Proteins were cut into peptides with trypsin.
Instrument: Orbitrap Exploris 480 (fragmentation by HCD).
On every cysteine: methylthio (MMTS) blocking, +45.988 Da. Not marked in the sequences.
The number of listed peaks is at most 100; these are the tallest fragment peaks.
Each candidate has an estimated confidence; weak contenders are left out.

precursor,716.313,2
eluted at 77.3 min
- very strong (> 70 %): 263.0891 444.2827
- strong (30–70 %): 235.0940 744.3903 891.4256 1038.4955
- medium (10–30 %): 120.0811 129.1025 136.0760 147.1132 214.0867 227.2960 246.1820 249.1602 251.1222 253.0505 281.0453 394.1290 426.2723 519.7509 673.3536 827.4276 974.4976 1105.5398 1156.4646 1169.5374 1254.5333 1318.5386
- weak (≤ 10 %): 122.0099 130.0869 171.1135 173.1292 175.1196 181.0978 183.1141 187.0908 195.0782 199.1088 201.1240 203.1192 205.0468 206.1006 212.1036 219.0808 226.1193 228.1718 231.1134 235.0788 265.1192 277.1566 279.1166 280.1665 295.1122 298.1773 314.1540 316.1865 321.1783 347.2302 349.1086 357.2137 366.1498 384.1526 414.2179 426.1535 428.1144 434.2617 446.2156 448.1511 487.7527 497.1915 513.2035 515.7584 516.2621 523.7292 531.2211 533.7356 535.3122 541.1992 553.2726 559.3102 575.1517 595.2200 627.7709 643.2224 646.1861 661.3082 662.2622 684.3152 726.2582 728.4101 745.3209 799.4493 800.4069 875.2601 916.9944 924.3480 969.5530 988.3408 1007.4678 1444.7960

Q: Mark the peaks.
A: 147.1132 [y1 +K] | 246.1820 [y2 +V] | 347.2302 [y3 +T] | 444.2827 [y4 +P] | 559.3102 [y5 +D] | 673.3536 [y6 +N] | 744.3903 [y7 +A] | 891.4256 [y8 +M(ox)] | 446.2156 [y8^2] | 1038.4955 [y9 +F] | 519.7509 [y9^2] | 1169.5374 [y10 +M] | 1318.5386 [y11 +C] | 263.0891 [b2 +IC] | 394.1290 [b3 +M] | 541.1992 [b4 +F] | 988.3408 [b8] | 129.1025 [y1-H2O] | 130.0869 [y1-NH3] | 228.1718 [y2-H2O] | 426.2723 [y4-H2O] | 827.4276 [y8-CH4SO] | 414.2179 [y8-CH4SO^2] | 974.4976 [y9-CH4SO] | 487.7527 [y9-CH4SO^2] | 1105.5398 [y10-CH4SO] | 1254.5333 [y11-CH4SO] | 924.3480 [b8-CH4SO] | 235.0940 [a2] | 513.2035 [a4] | 684.3152 [prec-CH4SO^2] | 171.1135 [internal PT-CO] | 173.1292 [internal TV-CO] | 181.0978 [internal PT-H2O] | 183.1141 [internal TV-H2O] | 199.1088 [internal PT] | 201.1240 [internal TV] | 219.0808 [internal M(ox)A] | 251.1222 [internal MF-CO] | 253.0505 [internal CM-CO] | 279.1166 [internal MF] | 280.1665 [internal PTV-H2O] | 281.0453 [internal CM] | 295.1122 [internal FM(ox)] | 298.1773 [internal PTV] | 366.1498 [internal FM(ox)A] | 426.1535 [internal MFM(ox)] | 428.1144 [internal CMF] | 448.1511 [internal M(ox)AND] | 497.1915 [internal MFM(ox)A] | 575.1517 [internal CMFM(ox)] | 120.0811 [imm F]

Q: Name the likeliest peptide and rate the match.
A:
1) ICMFM(ox)ANDPTVK | very strong, 99%

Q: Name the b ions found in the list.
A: b2, b3, b4 and b8.

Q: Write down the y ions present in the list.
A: y1, y2, y3, y4, y5, y6, y7, y8, y9, y10 and y11.